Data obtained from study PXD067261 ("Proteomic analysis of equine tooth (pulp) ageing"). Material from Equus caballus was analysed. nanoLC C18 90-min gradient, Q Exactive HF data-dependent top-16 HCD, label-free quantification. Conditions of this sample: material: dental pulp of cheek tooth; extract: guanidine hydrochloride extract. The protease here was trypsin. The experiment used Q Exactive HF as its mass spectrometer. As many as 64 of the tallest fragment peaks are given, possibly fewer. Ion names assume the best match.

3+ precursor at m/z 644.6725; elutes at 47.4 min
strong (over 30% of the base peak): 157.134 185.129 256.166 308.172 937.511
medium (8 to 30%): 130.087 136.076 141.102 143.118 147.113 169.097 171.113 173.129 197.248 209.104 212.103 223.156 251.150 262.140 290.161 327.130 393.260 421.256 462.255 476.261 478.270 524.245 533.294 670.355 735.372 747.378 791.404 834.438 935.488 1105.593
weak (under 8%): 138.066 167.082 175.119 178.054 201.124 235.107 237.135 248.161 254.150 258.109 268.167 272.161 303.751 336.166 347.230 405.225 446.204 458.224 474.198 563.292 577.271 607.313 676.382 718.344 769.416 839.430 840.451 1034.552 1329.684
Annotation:
147.113	y1
262.140	y2
462.255	y4
533.294	y5
670.355	y6
769.416	y7
840.451	y8
937.511	y9
171.113	b2
308.172	b3
421.256	b4
747.378	b7
130.087	y1-NH3
290.161	b3-H2O
143.118	a2
393.260	a4
141.102	int(PA-CO)
169.097	int(PA)
173.129	int(SL-CO)
201.124	int(SL)
209.104	int(HA)
212.103	int(PN)
223.156	int(HL-CO)
237.135	int(VH)
251.150	int(HL)
254.150	int(ASL-H2O)
268.167	int(PAV)
272.161	int(ASL)
327.130	int(PND)
405.225	int(PAVH)
474.198	int(PNDF)
476.261	int(PAVHA)
563.292	int(PAVHAS)
Proposed peptides:
1. AVHLPNDFTPAVHASLDK | very strong
Molecular formula: C87H134N24O26
Monoisotopic mass: 1930.9901 Da
Share of listed intensity explained: 63%
Bonds covered: 12 of 17
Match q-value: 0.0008
Observed mass: 1930.996 Da